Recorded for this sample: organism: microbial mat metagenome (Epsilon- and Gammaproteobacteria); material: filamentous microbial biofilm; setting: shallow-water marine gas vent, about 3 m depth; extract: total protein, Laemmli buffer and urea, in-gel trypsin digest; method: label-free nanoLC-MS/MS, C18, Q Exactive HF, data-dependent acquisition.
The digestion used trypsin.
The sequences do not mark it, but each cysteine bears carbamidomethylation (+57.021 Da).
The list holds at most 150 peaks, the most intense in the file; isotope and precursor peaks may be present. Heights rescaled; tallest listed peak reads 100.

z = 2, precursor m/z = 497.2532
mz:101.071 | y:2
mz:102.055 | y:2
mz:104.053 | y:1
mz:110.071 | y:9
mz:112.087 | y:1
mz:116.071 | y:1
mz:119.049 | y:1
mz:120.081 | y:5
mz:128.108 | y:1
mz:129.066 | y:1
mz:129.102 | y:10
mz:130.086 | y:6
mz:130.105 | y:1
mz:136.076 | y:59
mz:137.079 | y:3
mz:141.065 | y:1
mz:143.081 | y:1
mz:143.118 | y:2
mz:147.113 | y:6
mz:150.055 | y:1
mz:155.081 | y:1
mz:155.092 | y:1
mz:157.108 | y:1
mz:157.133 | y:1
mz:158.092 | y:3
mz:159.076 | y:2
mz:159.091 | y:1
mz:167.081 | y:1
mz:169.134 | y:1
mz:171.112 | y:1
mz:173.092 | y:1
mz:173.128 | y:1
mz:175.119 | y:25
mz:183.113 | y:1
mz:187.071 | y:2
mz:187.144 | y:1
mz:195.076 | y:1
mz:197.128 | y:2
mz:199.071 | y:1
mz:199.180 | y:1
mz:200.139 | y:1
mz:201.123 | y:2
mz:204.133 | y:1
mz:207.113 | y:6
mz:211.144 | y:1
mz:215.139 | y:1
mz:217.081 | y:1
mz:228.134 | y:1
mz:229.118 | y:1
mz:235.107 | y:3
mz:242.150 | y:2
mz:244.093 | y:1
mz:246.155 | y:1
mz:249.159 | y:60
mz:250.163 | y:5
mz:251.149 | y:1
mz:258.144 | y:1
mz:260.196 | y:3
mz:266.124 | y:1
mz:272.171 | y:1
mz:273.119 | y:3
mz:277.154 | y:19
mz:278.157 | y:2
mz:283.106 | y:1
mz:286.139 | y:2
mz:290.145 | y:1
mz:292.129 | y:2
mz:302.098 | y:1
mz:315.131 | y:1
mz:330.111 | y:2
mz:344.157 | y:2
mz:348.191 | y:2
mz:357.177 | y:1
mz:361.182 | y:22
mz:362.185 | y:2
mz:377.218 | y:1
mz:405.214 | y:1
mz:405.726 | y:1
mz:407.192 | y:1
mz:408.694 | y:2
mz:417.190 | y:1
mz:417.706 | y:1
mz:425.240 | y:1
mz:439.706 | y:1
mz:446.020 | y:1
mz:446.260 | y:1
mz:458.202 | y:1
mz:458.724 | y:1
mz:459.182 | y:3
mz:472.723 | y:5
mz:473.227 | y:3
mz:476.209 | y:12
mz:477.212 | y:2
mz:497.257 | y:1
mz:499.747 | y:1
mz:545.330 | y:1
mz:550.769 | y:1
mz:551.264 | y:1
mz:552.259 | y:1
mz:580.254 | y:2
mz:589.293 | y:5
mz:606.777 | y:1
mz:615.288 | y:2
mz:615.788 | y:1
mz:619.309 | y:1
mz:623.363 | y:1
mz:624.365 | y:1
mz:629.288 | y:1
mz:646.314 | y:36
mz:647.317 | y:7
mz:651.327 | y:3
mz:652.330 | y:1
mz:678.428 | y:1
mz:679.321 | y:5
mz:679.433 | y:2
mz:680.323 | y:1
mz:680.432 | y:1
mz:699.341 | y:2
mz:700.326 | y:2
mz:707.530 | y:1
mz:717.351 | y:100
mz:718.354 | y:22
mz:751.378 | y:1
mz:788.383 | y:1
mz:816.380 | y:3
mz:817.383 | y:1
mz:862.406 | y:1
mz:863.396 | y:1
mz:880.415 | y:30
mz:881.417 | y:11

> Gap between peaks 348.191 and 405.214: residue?
It works out to 57.023, which fits glycine (G) (residue mass 57.021).

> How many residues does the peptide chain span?
Residues: 9.

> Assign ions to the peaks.
y(1)	175.119
y(2)	290.145
y(3)	361.182
y(4)	476.209
y(5)	589.293
y(6)	646.314
y(7)	717.351
y(8)	880.415
b(2)	277.154
b(3)	348.191
b(4)	405.214
y(1)-H2O	157.108
y(1)-NH3	158.092
y(2)-NH3	273.119
y(3)-NH3	344.157
y(4)-H2O	458.202
y(4)-NH3	459.182
y(6)-NH3	629.288
y(7)-H2O	699.341
y(7)-NH3	700.326
y(8)-H2O	862.406
a(2)	249.159
a(4)	377.218
internal-AG-CO	101.071
internal-AG	129.066
internal-GI-CO	143.118
internal-DA-CO	159.076
internal-GI	171.112
internal-DA	187.071
internal-ID-CO	201.123
internal-YA-CO	207.113
internal-ID	229.118
internal-YA	235.107
internal-AGI	242.150
internal-GID	286.139
internal-YAG	292.129
internal-DAD	302.098
internal-AGID	357.177
immonium R-NH3	112.087
immonium Y	136.076
immonium Y isotope	137.079
a(2) isotope	250.163
b(2) isotope	278.157
y(3) isotope	362.185
y(4) isotope	477.212
y(6) isotope	647.317
y(7) isotope	718.354
y(8) isotope	881.417

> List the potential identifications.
{"IYAGIDADR": "99%"}
Another precursor seems to contribute: RMEYVHQVGELK (3+, m/z 496.93): y(1) 147.113, y(2) 260.196, b(3) 417.190, y(4) 446.260, y(5) 545.330, b(4) 580.254, b(5) 679.321, b(6) 816.380